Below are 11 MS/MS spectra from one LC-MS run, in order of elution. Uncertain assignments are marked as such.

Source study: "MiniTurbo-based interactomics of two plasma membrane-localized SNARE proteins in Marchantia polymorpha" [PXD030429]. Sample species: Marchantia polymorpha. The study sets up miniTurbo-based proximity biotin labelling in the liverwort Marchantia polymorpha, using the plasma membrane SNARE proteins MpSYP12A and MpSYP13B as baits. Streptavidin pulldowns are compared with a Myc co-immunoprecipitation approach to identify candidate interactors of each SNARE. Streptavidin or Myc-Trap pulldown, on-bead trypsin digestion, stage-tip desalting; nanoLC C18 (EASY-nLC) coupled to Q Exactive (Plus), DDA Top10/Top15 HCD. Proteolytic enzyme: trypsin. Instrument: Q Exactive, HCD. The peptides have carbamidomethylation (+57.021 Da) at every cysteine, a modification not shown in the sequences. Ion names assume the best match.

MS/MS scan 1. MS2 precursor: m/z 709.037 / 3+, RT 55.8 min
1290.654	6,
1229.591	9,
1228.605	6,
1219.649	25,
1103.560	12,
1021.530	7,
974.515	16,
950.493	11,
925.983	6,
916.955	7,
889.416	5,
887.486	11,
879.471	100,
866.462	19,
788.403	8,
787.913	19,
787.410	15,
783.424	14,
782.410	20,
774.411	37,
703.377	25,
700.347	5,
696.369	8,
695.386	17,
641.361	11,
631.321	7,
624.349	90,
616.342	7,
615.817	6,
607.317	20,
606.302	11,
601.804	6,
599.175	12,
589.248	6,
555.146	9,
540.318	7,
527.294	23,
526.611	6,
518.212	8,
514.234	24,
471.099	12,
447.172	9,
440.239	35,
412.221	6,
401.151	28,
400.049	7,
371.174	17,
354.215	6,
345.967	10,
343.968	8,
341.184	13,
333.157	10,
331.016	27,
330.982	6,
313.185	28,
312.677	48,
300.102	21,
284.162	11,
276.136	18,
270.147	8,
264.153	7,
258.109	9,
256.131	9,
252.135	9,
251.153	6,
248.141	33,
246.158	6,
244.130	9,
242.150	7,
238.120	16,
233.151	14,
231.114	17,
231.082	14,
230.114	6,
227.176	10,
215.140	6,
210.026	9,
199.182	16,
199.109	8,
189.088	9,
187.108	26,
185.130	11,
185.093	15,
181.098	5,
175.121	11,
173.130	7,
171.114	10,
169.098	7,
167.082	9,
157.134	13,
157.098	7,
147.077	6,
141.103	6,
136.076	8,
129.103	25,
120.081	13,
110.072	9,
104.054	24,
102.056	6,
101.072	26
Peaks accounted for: 175.121 -> y1 +R, 527.294 -> y5, 264.153 -> y5²⁺, 624.349 -> y6 +P, 312.677 -> y6²⁺, 695.386 -> y7 +A, 782.410 -> y8 +S, 879.471 -> y9 +P, 440.239 -> y9²⁺, 1219.649 -> y13, 276.136 -> b2 +QF, 333.157 -> b3 +G, 607.317 -> y6-NH3, 447.172 -> b4-NH3, 518.212 -> b5-NH3, 589.248 -> b6-NH3, 889.416 -> b9-NH3, 1228.605 -> b13-H2O, 1229.591 -> b13-NH3, 101.072 -> a1, 248.141 -> a2, 141.103 -> int(AP-CO), 157.098 -> int(PS-CO), 167.082 -> int(PS-H2O), 169.098 -> int(AP), 171.114 -> int(PT-CO), 181.098 -> int(PT-H2O), 185.093 -> int(PS), 199.109 -> int(PT), 238.120 -> int(APS-H2O), 244.130 -> int(AAT), 252.135 -> int(APT-H2O), 256.131 -> int(APS), 270.147 -> int(APT), 341.184 -> int(APTA), 104.054 -> immonium M, 120.081 -> immonium F
Plausible peptides: {"QFGMAATKAPTAAPSAPPSAPR": 0.99}

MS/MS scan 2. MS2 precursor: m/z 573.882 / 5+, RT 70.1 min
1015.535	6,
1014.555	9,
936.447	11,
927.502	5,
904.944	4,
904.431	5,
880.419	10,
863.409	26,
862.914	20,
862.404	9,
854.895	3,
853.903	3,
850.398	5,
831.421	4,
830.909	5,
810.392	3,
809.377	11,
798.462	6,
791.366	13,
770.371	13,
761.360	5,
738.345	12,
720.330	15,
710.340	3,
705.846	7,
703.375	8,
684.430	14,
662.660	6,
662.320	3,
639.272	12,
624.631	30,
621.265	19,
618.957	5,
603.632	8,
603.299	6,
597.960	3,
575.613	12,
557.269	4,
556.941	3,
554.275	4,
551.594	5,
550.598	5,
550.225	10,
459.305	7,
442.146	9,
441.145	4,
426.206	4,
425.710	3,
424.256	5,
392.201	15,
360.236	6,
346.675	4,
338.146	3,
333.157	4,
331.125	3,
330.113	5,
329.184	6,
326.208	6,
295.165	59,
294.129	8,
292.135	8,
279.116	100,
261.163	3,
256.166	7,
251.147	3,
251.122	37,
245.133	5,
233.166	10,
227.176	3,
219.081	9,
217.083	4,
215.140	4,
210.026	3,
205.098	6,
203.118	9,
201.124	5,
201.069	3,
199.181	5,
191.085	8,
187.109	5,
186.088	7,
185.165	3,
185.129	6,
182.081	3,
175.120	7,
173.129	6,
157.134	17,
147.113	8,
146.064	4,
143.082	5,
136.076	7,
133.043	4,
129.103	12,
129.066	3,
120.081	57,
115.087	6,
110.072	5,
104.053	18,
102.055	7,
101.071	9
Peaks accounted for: 175.120 -> y1 +R, 360.236 -> y3 +GK, 459.305 -> y4 +V, 703.375 -> y6 +ED, 425.710 -> y7²⁺ +M[+15.9949], 705.846 -> y12²⁺, 770.371 -> y13²⁺ +E, 862.914 -> y15²⁺ +GQ, 575.613 -> y15³⁺, 936.447 -> y16²⁺ +F, 624.631 -> y16³⁺, 639.272 -> b6, 738.345 -> b7 +V, 809.377 -> b8 +A, 880.419 -> b9 +A, 761.360 -> y13-H2O²⁺, 830.909 -> y15-CH4SO²⁺, 853.903 -> y15-H2O²⁺, 550.225 -> b5-H2O, 621.265 -> b6-H2O, 720.330 -> b7-H2O, 791.366 -> b8-H2O, 862.404 -> b9-H2O, 102.055 -> a1, 256.166 -> int(AAI), 333.157 -> int(FGQ), 338.146 -> int(AHE), 101.071 -> immonium Q, 104.053 -> immonium M, 110.072 -> immonium H, 120.081 -> immonium F, 863.409 -> y15²⁺ 13C
Plausible peptides: {"ETAHEAVAAIFGQEEKTTTM[+15.9949]EDVGKR selected as M+1": 0.99}

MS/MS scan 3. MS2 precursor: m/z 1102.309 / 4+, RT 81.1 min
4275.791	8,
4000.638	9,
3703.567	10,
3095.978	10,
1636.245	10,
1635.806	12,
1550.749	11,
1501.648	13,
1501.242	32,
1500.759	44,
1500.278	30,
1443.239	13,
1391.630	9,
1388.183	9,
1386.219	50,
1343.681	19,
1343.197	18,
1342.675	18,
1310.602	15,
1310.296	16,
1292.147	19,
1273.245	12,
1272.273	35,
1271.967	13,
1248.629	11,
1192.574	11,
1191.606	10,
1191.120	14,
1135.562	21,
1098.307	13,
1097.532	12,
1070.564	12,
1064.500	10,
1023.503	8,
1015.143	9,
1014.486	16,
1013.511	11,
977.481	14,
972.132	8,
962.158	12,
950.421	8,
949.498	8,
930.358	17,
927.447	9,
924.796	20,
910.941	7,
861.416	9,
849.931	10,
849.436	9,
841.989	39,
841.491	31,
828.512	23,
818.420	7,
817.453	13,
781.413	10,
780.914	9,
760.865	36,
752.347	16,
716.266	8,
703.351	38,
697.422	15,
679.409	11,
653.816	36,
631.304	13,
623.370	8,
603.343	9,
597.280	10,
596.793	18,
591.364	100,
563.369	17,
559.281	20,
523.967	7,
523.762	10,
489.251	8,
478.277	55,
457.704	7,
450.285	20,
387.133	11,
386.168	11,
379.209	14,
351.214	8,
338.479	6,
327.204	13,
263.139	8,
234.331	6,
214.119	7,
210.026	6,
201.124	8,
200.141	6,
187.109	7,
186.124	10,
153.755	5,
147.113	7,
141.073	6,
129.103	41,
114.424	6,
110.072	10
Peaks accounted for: 147.113 -> y1 +K, 623.370 -> y5, 603.343 -> y10²⁺, 780.914 -> y13²⁺ +PEE, 849.436 -> y14²⁺ +H, 1013.511 -> y17²⁺ +EAK, 1191.120 -> y20²⁺ +LEL, 1248.629 -> y21²⁺ +D, 1292.147 -> y22²⁺ +S, 1342.675 -> y23²⁺ +T, 1386.219 -> y24²⁺ +S, 962.158 -> y25³⁺ +I, 1500.278 -> y26²⁺ +D, 1271.967 -> y34³⁺, 379.209 -> b4, 478.277 -> b5 +V, 591.364 -> b6 +L, 817.453 -> b8 +PE, 977.481 -> b9 +C, 489.251 -> b9²⁺, 1064.500 -> b10 +S, 1135.562 -> b11 +A, 1192.574 -> b12 +G, 596.793 -> b12²⁺, 653.816 -> b13²⁺ +N, 703.351 -> b14²⁺ +V, 760.865 -> b15²⁺ +D, 129.103 -> y1-H2O, 523.762 -> b10-H2O²⁺, 559.281 -> b11-H2O²⁺, 752.347 -> b15-NH3²⁺, 351.214 -> a4, 450.285 -> a5, 563.369 -> a6, 949.498 -> a9, 1097.532 -> precursor-NH3⁴⁺, 186.124 -> int(NV-CO), 200.141 -> int(AK), 201.124 -> int(IS), 214.119 -> int(NV), 386.168 -> int(GNVD), 387.133 -> int(PEC), 110.072 -> immonium H, 781.413 -> y13²⁺ 13C, 849.931 -> y14²⁺ 13C
Plausible peptides: {"LGAHVLPECSAGNVDISTSDLELEAKHPEEPKEDIISYIK selected as M+2": 0.99}

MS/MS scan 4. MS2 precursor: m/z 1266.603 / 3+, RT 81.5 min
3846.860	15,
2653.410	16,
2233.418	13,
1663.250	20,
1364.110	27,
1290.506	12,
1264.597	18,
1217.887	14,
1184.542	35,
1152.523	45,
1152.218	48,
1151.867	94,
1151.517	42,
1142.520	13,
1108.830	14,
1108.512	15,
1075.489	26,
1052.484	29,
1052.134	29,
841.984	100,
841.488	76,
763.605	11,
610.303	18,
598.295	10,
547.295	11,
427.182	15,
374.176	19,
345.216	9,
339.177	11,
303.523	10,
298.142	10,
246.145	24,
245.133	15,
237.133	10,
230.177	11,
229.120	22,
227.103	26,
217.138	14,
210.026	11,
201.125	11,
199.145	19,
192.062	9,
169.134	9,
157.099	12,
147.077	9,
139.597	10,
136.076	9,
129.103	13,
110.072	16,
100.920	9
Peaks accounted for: 147.077 -> y2 +GA, 246.145 -> y3 +V, 345.216 -> y4 +V, 245.133 -> b2 +LM, 374.176 -> b3 +E, 610.303 -> b5 +VH, 1364.110 -> b25²⁺, 217.138 -> a2, 110.072 -> immonium H, 136.076 -> immonium Y
Plausible peptides: {"LMEVHGDYSEEVGAKIERPVGDDAEPEAEAVEVVGA selected as M+1": 0.60}

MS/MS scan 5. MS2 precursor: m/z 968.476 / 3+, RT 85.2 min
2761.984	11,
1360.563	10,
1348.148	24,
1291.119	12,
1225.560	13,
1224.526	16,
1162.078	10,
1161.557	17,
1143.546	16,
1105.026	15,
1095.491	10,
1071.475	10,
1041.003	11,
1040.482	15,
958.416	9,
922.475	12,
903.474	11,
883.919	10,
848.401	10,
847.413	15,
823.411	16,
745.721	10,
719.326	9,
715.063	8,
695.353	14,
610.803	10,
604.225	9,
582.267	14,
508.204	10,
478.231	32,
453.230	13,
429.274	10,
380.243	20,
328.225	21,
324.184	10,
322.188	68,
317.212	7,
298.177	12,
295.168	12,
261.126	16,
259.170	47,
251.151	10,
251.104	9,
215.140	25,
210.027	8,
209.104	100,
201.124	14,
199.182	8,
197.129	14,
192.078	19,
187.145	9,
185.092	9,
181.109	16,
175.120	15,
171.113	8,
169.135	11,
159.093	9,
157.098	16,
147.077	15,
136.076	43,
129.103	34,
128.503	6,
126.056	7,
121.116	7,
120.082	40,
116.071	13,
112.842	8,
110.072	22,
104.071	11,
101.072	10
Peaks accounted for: 847.413 -> y7, 1041.003 -> y19²⁺, 1105.026 -> y20²⁺ +Q, 1161.557 -> y21²⁺ +I, 1348.148 -> y24²⁺ +LME, 209.104 -> b2 +AH, 322.188 -> b3 +L, 453.230 -> b4 +M, 582.267 -> b5 +E, 695.353 -> b6 +I, 823.411 -> b7 +Q, 922.475 -> b8 +V, 129.103 -> y1-H2O, 181.109 -> a2, 101.072 -> immonium Q, 110.072 -> immonium H, 120.082 -> immonium F, 136.076 -> immonium Y
Plausible peptides: {"AHLMEIQVN[+0.9840]GGSIAEKVDYGYGFFEK": 0.75, "AHLMEIQVNGGSIAEKVDYGYGFFEK selected as M+1": 0.15}
Deamidation and a 13C precursor both add about 1 Da.

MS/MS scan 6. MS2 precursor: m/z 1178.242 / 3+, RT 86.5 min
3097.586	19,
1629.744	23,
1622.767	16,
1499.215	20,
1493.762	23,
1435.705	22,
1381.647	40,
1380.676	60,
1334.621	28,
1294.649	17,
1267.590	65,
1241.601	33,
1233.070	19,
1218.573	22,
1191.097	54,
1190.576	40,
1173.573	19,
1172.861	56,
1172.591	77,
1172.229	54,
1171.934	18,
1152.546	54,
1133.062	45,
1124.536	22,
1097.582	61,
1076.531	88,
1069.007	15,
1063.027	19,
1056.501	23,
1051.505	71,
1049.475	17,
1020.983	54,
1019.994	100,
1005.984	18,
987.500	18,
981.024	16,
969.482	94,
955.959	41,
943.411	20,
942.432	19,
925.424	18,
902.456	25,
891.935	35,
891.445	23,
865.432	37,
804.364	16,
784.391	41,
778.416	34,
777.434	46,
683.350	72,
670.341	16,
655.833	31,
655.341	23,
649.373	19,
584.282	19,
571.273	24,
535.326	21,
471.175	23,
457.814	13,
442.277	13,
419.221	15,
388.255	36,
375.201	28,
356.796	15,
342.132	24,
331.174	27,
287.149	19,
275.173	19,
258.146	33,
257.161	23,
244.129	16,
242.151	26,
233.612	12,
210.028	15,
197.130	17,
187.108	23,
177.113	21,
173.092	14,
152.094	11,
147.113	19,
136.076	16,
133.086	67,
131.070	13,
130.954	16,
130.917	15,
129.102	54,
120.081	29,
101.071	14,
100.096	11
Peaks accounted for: 147.113 -> y1 +K, 275.173 -> y2 +Q, 388.255 -> y3 +L, 535.326 -> y4 +F, 649.373 -> y5 +N, 778.416 -> y6 +E, 865.432 -> y7 +S, 1051.505 -> y9 +GE, 1152.546 -> y10 +T, 1267.590 -> y11 +D, 1380.676 -> y12 +I, 1493.762 -> y13 +I, 584.282 -> b4, 683.350 -> b5 +V, 784.391 -> b6 +T, 969.482 -> b8 +GQ, 1097.582 -> b9 +K, 655.341 -> b11²⁺ +PD, 891.445 -> b15²⁺, 955.959 -> b16²⁺ +E, 1019.994 -> b17²⁺ +Q, 1076.531 -> b18²⁺ +I, 1133.062 -> b19²⁺ +I, 1190.576 -> b20²⁺ +D, 1499.215 -> b26²⁺, 129.102 -> y1-H2O, 257.161 -> y2-H2O, 258.146 -> y2-NH3, 233.612 -> b3-NH3²⁺, 1172.229 -> precursor-NH3³⁺, 242.151 -> int(QI), 342.132 -> int(PDE), 375.201 -> int(NFL), 471.175 -> int(PDEE), 101.071 -> immonium Q, 120.081 -> immonium F, 136.076 -> immonium Y
Plausible peptides: {"RYYTVTGQKPDEETLEQIIDTGESENFLQK selected as M+1": 0.90}

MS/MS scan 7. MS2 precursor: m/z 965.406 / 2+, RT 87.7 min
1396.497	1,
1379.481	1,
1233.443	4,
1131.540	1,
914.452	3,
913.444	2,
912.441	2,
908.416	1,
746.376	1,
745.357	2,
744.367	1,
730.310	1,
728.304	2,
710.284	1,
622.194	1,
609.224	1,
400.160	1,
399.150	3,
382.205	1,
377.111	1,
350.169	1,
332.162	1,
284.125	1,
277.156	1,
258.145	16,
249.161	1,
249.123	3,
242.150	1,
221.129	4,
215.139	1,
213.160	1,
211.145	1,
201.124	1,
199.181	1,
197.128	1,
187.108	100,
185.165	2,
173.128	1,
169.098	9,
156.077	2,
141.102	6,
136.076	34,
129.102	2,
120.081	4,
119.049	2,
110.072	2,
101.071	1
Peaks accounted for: 187.108 -> y2 +PA, 258.145 -> y3 +A, 249.123 -> b2 +TF, 350.169 -> b3 +T, 1233.443 -> b10, 1396.497 -> b11 +Y, 169.098 -> y2-H2O, 908.416 -> y8-H2O, 332.162 -> b3-H2O, 1379.481 -> b11-NH3, 221.129 -> a2, 249.161 -> int(YI-CO), 277.156 -> int(YI), 377.111 -> int(DNM[+15.9949]), 120.081 -> immonium F, 136.076 -> immonium Y
Plausible peptides: {"TFTFDNM[+15.9949]MNDYYIAPA": 0.40, "TFTFDNMM[+15.9949]NDYYIAPA": 0.40}
The site of the modification is ambiguous.

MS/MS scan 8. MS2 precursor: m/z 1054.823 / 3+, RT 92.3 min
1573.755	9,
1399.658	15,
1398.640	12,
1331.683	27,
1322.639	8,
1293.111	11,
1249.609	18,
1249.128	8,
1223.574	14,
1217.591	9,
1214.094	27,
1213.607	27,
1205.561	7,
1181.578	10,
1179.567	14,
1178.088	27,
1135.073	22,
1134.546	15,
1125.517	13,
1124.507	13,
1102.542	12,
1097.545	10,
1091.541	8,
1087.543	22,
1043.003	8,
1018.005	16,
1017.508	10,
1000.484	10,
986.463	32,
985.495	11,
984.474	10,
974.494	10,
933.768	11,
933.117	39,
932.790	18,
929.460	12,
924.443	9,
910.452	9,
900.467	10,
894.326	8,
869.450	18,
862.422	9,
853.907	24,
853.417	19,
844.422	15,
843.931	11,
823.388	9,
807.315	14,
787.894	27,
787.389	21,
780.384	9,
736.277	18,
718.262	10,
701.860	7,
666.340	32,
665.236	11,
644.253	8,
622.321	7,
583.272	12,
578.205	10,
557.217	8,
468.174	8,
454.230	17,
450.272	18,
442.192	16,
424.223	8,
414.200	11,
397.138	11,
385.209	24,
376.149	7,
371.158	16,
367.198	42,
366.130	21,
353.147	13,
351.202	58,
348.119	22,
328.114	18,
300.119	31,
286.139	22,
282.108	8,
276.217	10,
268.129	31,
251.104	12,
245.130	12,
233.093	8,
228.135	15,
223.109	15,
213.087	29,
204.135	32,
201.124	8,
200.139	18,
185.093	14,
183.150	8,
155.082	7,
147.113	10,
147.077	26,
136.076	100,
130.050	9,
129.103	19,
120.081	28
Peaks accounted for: 147.113 -> y1 +K, 204.135 -> y2 +G, 351.202 -> y3 +F, 450.272 -> y4 +V, 869.450 -> y8, 984.474 -> y9 +D, 1097.545 -> y10 +L, 1331.683 -> y12 +PH, 666.340 -> y12²⁺, 701.860 -> y13²⁺ +A, 1573.755 -> y15 +GN, 787.389 -> y15²⁺, 843.931 -> y16²⁺ +L, 900.467 -> y17²⁺ +L, 1017.508 -> y19²⁺ +SM[+15.9949], 1134.546 -> y21²⁺ +SF, 1178.088 -> y22²⁺ +S, 1213.607 -> y23²⁺ +A, 1249.128 -> y24²⁺ +A, 251.104 -> b2 +YS, 366.130 -> b3 +D, 578.205 -> b5 +PD, 665.236 -> b6 +S, 736.277 -> b7 +A, 807.315 -> b8 +A, 129.103 -> y1-H2O, 1217.591 -> y11-NH3, 233.093 -> b2-H2O, 348.119 -> b3-H2O, 718.262 -> b7-H2O, 223.109 -> a2, 282.108 -> int(SDP-H2O), 286.139 -> int(LDG), 300.119 -> int(SDP), 328.114 -> int(DPD), 371.158 -> int(PDSA), 414.200 -> int(LDGQ), 442.192 -> int(PDSAA), 120.081 -> immonium F, 136.076 -> immonium Y, 787.894 -> y15²⁺ 13C, 1018.005 -> y19²⁺ 13C
Plausible peptides: {"YSDPDSAASSFSM[+15.9949]LLGNAPHLDGQYAVFGK selected as M+1": 0.99}

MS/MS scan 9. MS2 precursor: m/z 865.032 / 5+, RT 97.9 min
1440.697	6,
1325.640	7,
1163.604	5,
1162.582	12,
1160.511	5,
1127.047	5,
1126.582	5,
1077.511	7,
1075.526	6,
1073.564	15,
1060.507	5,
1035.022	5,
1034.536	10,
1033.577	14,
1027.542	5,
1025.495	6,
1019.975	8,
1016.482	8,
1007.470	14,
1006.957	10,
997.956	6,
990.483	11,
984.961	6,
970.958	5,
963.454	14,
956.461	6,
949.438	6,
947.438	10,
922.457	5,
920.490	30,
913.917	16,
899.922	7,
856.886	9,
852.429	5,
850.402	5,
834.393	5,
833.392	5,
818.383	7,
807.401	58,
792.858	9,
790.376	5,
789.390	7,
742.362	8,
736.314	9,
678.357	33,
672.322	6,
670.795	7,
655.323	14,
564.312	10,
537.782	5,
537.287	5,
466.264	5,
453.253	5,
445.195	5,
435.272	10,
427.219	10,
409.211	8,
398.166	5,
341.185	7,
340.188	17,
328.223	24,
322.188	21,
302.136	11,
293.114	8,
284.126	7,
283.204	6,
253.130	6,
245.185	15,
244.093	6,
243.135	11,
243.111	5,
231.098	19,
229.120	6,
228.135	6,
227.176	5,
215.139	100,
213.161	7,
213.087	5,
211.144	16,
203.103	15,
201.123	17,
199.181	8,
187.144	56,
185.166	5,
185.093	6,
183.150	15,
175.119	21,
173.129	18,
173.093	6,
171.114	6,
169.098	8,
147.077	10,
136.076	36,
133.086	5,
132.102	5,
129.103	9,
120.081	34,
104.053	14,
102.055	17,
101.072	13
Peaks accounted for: 175.119 -> y1 +R, 322.188 -> y2 +F, 435.272 -> y3 +L, 564.312 -> y4 +E, 678.357 -> y5 +N, 807.401 -> y6 +E, 920.490 -> y7 +I, 1033.577 -> y8 +L, 1440.697 -> y11 +DYE, 990.483 -> y16²⁺, 215.139 -> b2 +TL, 328.223 -> b3 +L, 834.393 -> b15²⁺, 899.922 -> b16²⁺ +M, 956.461 -> b17²⁺ +I, 984.961 -> b18²⁺ +G, 1077.511 -> b20²⁺ +AN, 1127.047 -> b21²⁺ +V, 789.390 -> y6-H2O, 790.376 -> y6-NH3, 1025.495 -> y17-NH3²⁺, 187.144 -> a2, 171.114 -> int(IG), 173.129 -> int(SL-CO), 183.150 -> int(LP-CO), 185.093 -> int(SP), 199.181 -> int(LL-CO), 201.123 -> int(SL), 211.144 -> int(LP), 213.087 -> int(PD), 227.176 -> int(LL), 229.120 -> int(VE), 243.111 -> int(GAN), 243.135 -> int(IE), 244.093 -> int(EN), 284.126 -> int(PDA), 293.114 -> int(YE), 340.188 -> int(PIE), 398.166 -> int(PDAN), 427.219 -> int(SPIE), 445.195 -> int(ESLD), 101.072 -> immonium Q, 102.055 -> immonium E, 104.053 -> immonium M, 120.081 -> immonium F, 136.076 -> immonium Y
Plausible peptides: {"TLLPDANYSVEQHQAMIGANVSPIESLDYELIENELFR selected as M+2": 0.90}

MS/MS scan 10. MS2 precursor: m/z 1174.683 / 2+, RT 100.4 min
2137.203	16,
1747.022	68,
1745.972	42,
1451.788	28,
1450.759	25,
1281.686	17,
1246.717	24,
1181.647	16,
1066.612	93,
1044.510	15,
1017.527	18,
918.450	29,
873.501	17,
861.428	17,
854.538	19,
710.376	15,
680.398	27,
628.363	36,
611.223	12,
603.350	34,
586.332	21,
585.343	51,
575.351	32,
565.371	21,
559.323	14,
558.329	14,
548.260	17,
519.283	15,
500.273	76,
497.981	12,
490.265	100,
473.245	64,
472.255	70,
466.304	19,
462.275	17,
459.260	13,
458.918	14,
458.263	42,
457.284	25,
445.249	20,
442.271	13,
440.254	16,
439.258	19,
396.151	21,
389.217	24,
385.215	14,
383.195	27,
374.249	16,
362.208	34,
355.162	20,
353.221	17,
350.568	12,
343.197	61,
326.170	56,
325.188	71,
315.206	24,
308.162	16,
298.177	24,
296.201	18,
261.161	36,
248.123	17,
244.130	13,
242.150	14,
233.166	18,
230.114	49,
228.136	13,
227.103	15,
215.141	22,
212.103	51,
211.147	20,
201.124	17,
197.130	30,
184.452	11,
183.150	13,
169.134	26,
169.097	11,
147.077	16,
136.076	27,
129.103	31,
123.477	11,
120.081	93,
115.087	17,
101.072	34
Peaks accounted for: 500.273 -> y5, 628.363 -> y6 +K, 854.538 -> y8 +IL, 1066.612 -> y10 +PD, 1181.647 -> y11 +D, 1745.972 -> y17, 873.501 -> y17²⁺, 230.114 -> b2 +QT, 343.197 -> b3 +I, 490.265 -> b4 +F, 603.350 -> b5 +L, 385.215 -> y4-H2O, 212.103 -> b2-H2O, 325.188 -> b3-H2O, 326.170 -> b3-NH3, 472.255 -> b4-H2O, 473.245 -> b4-NH3, 585.343 -> b5-H2O, 586.332 -> b5-NH3, 101.072 -> a1, 315.206 -> a3, 575.351 -> a5, 169.134 -> int(PV-CO), 197.130 -> int(PV), 233.166 -> int(IF-CO), 261.161 -> int(IF), 362.208 -> int(TIF), 383.195 -> int(PGDL), 439.258 -> int(PDIL), 466.304 -> int(PVVGL), 565.371 -> int(PVVGLV), 120.081 -> immonium F
Plausible peptides: {"QTIFLPVVGLVDPDILKPGDLV": 0.90}

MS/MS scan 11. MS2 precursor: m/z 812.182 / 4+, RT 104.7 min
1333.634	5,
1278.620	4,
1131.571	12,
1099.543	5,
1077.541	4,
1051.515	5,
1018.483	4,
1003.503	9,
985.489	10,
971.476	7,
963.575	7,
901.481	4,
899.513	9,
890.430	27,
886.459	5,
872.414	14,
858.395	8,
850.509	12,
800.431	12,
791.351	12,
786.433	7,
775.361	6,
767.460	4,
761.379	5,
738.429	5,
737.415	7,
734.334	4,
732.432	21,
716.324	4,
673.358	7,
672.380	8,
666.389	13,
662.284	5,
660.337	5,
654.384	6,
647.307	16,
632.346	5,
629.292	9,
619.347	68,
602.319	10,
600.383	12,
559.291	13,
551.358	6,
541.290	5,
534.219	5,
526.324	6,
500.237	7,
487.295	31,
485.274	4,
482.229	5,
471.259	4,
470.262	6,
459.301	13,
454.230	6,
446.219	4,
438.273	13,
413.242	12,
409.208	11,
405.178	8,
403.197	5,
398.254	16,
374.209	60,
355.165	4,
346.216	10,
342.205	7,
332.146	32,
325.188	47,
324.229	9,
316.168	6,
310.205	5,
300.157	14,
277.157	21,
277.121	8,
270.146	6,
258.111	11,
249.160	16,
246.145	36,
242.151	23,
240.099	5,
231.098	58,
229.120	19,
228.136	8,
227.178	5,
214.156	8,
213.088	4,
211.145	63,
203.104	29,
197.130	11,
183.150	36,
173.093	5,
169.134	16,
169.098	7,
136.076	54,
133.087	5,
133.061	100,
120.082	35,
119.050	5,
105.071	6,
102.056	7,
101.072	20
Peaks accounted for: 133.061 -> y1 +N, 246.145 -> y2 +L, 409.208 -> y3 +Y, 619.347 -> y5 +PL, 732.432 -> y6 +L, 231.098 -> b2 +TE, 332.146 -> b3 +T, 500.237 -> b5 +PA, 647.307 -> b6 +F, 734.334 -> b7 +S, 791.351 -> b8 +G, 890.430 -> b9 +V, 1003.503 -> b10 +L, 1131.571 -> b11 +Q, 228.136 -> y2-H2O, 229.120 -> y2-NH3, 602.319 -> y5-NH3, 213.088 -> b2-H2O, 482.229 -> b5-H2O, 629.292 -> b6-H2O, 716.324 -> b7-H2O, 872.414 -> b9-H2O, 985.489 -> b10-H2O, 203.104 -> a2, 169.098 -> int(PA), 169.134 -> int(PV-CO), 183.150 -> int(LP-CO), 197.130 -> int(PV), 211.145 -> int(LP), 214.156 -> int(LQ-CO), 227.178 -> int(IL), 240.099 -> int(EQ-H2O), 242.151 -> int(LQ), 249.160 -> int(LY-CO), 258.111 -> int(EQ), 270.146 -> int(TPA), 277.121 -> int(FE), 277.157 -> int(LY), 300.157 -> int(LDA), 316.168 -> int(PAF), 324.229 -> int(LLP), 325.188 -> int(PVQ), 342.205 -> int(ILD), 355.165 -> int(QEP), 374.209 -> int(PLY), 403.197 -> int(PAFS), 405.178 -> int(QFE), 413.242 -> int(ILDA), 438.273 -> int(PVQI), 454.230 -> int(QEPV), 470.262 -> int(QILD), 487.295 -> int(LPLY), 534.219 -> int(FEQE), 551.358 -> int(PVQIL), 559.291 -> int(PAFSGV), 101.072 -> immonium Q, 102.056 -> immonium E, 120.082 -> immonium F, 136.076 -> immonium Y
Plausible peptides: {"TETPAFSGVLQFEQEPVQILDALLPLYLN": 0.99}